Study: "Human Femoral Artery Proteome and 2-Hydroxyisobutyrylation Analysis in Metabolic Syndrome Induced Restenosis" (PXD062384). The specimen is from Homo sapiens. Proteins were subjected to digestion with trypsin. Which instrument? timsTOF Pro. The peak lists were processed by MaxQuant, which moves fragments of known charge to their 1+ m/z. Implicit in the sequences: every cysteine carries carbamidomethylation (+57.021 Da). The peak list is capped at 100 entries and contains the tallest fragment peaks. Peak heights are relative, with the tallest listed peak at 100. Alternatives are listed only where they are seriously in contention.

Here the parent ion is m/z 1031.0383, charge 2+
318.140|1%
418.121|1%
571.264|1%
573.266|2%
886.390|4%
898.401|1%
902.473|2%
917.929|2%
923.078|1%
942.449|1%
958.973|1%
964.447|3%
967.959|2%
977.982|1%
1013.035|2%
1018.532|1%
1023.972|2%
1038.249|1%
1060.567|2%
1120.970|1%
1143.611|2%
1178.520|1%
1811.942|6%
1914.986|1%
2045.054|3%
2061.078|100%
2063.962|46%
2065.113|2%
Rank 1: HIHSQVTVQINSAEQEIK (low)
Measured neutral mass: 2060.062 Da
Peak identities: b8 (902.473); b10 (1143.611); b17 (1914.986); prec (2061.078)